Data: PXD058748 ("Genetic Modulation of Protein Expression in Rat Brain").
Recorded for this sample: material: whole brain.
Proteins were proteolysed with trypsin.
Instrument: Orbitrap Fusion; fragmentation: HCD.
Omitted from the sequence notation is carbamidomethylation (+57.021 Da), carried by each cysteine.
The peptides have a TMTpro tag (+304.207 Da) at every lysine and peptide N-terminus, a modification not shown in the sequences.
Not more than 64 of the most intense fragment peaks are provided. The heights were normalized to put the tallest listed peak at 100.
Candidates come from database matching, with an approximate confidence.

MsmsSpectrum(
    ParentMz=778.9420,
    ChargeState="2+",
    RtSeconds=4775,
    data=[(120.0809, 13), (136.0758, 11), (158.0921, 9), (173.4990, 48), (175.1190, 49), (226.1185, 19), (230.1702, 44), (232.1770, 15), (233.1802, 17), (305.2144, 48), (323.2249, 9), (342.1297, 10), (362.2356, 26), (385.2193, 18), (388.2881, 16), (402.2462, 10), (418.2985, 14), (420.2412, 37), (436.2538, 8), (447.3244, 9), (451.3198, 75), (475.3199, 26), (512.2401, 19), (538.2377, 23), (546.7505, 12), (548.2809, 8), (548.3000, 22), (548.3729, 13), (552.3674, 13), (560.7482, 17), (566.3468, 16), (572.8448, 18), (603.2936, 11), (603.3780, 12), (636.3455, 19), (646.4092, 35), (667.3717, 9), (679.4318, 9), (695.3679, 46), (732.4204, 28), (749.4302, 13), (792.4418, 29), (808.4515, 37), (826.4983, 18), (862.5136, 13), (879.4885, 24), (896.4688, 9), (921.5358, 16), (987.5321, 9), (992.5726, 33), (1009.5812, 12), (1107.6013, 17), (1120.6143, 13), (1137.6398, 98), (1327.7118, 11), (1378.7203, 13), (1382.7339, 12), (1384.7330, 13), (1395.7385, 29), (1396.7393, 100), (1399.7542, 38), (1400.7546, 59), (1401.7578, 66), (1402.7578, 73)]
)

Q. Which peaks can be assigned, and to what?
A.
mz,ion
175.1190,y1
402.2462,y4
636.3455,y6
749.4302,y7
862.5136,y8
1009.5812,y9
1137.6398,y10
420.2412,b1
548.3000,b2
695.3679,b3
808.4515,b4
921.5358,b5
992.5726,b6
158.0921,y1-NH3
385.2193,y4-NH3
548.2809,y5-NH3
1120.6143,y10-NH3
667.3717,a3
120.0809,Imm-F
136.0758,Imm-Y
305.2144,tag ion

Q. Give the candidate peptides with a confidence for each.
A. DQFIIAYGGLR
Match probability: 99%
Next best: none

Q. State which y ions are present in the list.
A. y1, y4, y6, y7, y8, y9 and y10.

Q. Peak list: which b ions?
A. b1, b2, b3, b4, b5 and b6.

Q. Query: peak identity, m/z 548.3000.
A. Identity of m/z 548.3000: b2 - the first 2 residues (DQ), charge 1+.